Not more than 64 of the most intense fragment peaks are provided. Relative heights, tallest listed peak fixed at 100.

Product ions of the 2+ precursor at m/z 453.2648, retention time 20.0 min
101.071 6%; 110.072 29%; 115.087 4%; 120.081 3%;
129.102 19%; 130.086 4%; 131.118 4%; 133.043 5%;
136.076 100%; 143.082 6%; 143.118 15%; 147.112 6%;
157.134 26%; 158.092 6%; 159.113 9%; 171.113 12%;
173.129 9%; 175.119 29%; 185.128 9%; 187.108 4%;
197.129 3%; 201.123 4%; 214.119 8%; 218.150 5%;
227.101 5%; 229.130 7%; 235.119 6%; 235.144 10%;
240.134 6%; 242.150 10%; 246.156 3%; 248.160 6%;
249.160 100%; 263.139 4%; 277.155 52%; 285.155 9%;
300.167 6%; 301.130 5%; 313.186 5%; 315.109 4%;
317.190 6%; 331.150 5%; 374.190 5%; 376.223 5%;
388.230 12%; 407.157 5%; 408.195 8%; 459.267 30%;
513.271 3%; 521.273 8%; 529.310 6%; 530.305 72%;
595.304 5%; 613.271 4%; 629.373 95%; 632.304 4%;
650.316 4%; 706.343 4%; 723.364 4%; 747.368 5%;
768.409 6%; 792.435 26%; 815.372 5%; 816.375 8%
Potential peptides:
#1 IYVAAAAAR - very strong
Elemental formula: C41H68N12O11
Calculated monoisotopic mass: 904.5131 Da
Share of listed intensity explained: 70%
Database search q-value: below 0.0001
Ion assignments:
a2 249.160
imm(Y) 136.076
y7 629.373
y6 530.305
b2 277.155
y5 459.267
y1 175.119
y8 792.435
int(VA-CO) 143.118
y4 388.230
int(VA) 171.113
int(VAA) 242.150
int(YV-CO) 235.144
int(AAAA) 285.155
int(AAA) 214.119
y2-NH3 229.130
y3-NH3 300.167
int(AA) 143.082
y3 317.190
y1-NH3 158.092
int(VAAA) 313.186
b3 376.223
int(AA-CO) 115.087
int(YV) 263.139
y2 246.156

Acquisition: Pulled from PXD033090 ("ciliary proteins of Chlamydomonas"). In terms of species, the sample is from Chlamydomonas reinhardtii. Sample details: strain: 21gr (CC-1690, mt+); genotype: wild type; material: cilia. Protease: trypsin. Measured on Q Exactive HF (HCD).